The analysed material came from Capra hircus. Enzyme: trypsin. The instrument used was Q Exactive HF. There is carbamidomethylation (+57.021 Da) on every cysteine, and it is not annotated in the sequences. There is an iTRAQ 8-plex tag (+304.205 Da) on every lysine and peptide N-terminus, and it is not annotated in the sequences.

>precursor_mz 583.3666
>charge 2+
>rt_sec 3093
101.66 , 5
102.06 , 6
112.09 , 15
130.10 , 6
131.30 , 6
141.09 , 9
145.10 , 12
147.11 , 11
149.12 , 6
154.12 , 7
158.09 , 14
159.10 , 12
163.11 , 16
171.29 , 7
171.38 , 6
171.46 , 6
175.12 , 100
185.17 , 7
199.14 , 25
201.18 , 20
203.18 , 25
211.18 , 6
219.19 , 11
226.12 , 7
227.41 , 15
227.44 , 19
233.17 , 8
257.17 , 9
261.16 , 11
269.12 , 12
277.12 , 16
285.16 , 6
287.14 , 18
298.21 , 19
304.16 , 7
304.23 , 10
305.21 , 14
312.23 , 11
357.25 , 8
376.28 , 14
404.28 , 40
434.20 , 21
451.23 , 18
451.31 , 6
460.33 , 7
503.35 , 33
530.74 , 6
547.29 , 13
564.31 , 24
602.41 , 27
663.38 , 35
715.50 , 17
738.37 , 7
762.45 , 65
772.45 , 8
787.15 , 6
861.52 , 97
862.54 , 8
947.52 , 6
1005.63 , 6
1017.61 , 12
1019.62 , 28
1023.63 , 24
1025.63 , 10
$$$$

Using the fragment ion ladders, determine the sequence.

The neutral mass calculated from the precursor m/z 583.3666 and charge 2+ is 1164.719 Da.

Beginning at water plus a proton (19.018), read the y ions from the C-terminus:
y1 175.12: +156.10 = R
y2 304.16: +129.04 = E
y3 451.23: +147.07 = F
y4 564.31: +113.08 = L/I
y5 663.38: +99.07 = V
y6 762.45: +99.07 = V
Step from the last y ion to MH+: 403.28 = V with the terminal +304.21

b series, reading in from the N-terminus, initial value a proton (1.007):
b1 404.28: +403.27 = V with the terminal +304.21
b2 503.35: +99.07 = V
b3 602.41: +99.06 = V
b4 715.50: +113.09 = L/I
MH+ - H2O - last b ion: 432.22 = a gap (residues unknown)

Assigned peptide VVVLFER, theoretical mass 1164.717 Da. Caveat: nothing in these steps tells L from I.

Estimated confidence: confident
Peak identities: 102.06 immonium E, 112.09 immonium R-NH3, 158.09 y1-NH3, 175.12 y1, 199.14 int VV, 233.17 int LF-CO, 261.16 int LF, 287.14 y2-NH3, 304.16 y2, 312.23 int VVL, 376.28 a1, 404.28 b1, 434.20 y3-NH3, 451.23 y3, 503.35 b2, 547.29 y4-NH3, 564.31 y4, 602.41 b3, 663.38 y5, 715.50 b4, 762.45 y6